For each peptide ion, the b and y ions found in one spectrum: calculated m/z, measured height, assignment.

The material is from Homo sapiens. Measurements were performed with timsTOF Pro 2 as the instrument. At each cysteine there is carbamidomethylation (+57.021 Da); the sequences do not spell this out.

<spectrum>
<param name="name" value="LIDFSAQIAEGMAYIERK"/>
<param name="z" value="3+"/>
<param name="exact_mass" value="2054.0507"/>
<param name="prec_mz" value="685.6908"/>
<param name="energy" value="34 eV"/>
<MZ>1280.667 1167.583 1096.546 971.491 910.482 857.435 779.441 775.398 708.404 704.866 545.341 432.257 342.202</MZ>
<rel_int>39.43 29.57 64.79 21.13 18.31 15.49 16.91 30.98 95.75 60.55 68.99 100.00 84.52</rel_int>
<ann>"y(11)" "y(10)" "y(9)" "y(17)++" "y(7)" "y(15)++" "y(6)" "b(7)" "y(5)" "y(12)++" "y(4)" "y(3)" "b(3)"</ann>
</spectrum>

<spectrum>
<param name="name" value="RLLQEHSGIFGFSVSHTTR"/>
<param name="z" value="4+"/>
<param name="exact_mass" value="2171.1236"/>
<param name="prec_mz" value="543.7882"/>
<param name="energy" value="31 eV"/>
<MZ>991.496 787.406 640.378 619.836 601.305 517.791 514.273 511.335 496.251 461.249 432.738 389.222 377.214</MZ>
<rel_int>46.00 33.01 79.00 58.98 77.98 38.99 77.98 81.98 58.01 100.00 77.98 77.00 50.98</rel_int>
<ann>"y(9)" "y(7)" "b(5)" "b(11)++" "y(5)" "b(9)++" "y(4)" "b(4)" "y(9)++" "b(8)++" "b(7)++" "b(6)++" "y(3)"</ann>
</spectrum>

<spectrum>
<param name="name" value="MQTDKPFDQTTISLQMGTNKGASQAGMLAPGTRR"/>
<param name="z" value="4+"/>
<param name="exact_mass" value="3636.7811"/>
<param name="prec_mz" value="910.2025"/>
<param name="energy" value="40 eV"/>
<MZ>1526.730 1500.806 1493.694 1406.662 1395.703 1293.578 1274.160 1223.636 1173.112 1116.570 1073.054 1016.512 952.483 933.442 886.963 848.397 703.835 686.859 658.349 604.276 596.769 586.342 546.245 476.181 451.255 361.154 293.675 260.106</MZ>
<rel_int>49.37 65.82 35.45 27.86 68.36 29.13 27.86 44.31 15.19 91.16 46.83 97.46 26.59 27.86 69.63 12.66 64.55 29.13 27.86 58.25 100.00 83.54 34.18 53.17 35.45 96.19 29.13 41.77</rel_int>
<ann>"b(29)++" "y(15)" "b(13)" "b(12)" "y(27)++" "b(11)" "y(25)++" "y(24)++" "y(23)++" "y(22)++" "y(21)++" "y(20)++" "y(19)++" "b(16)++" "y(18)++" "b(7)" "b(12)++" "y(14)++" "y(13)++" "b(5)" "b(10)++" "y(5)" "b(9)++" "b(4)" "y(8)++" "b(3)" "y(5)++" "b(2)"</ann>
</spectrum>

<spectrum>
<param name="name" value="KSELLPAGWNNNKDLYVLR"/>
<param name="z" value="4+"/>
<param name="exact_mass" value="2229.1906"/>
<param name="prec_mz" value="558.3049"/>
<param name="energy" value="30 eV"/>
<MZ>1134.627 830.434 796.456 784.397 781.907 778.446 746.389 663.419 624.838 571.345 550.335 458.261 345.177</MZ>
<rel_int>35.45 72.17 17.72 65.82 40.50 55.71 56.98 82.28 69.63 60.74 100.00 46.83 72.17</rel_int>
<ann>"y(9)" "y(14)++" "b(8)" "b(14)++" "y(13)++" "y(6)" "y(12)++" "y(5)" "y(10)++" "b(5)" "y(4)" "b(4)" "b(3)"</ann>
</spectrum>